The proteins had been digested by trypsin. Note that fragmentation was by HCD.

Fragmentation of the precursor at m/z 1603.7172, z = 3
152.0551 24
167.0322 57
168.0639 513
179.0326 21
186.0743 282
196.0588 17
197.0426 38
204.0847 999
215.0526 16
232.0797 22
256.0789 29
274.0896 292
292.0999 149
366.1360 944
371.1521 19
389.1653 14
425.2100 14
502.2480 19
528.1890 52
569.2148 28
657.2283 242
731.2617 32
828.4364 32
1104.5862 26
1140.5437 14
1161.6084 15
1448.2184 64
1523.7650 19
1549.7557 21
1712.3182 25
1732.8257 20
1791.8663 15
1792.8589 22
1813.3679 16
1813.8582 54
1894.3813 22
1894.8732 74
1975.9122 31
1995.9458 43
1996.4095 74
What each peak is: 204.0847 (HexNAc) | 366.1360 (HexHexNAc) | 168.0639 (HexNAc-2H2O) | 274.0896 (NeuAc-H2O) | 186.0743 (HexNAc-H2O) | 657.2283 (HexHexNAcNeuAc) | 292.0999 (NeuAc) | 1448.2184 (Y1²⁺) | 528.1890 (Hex2HexNAc) | 828.4364 (b8) | 1104.5862 (b10) | 1792.8589 (Y5²⁺) | 1549.7557 (Y2²⁺) | 502.2480 (b5) | 371.1521 (b4-H2O) | 1523.7650 (b15-H2O) | 1161.6084 (b11) | 389.1653 (b4) | 425.2100 (y3)
Putative IDs:
#1 SDSVILNVLYGPDAPTISPLN(+2116.76)TSYR	0.90
Explained intensity: 85%
Bond coverage: 6 of 24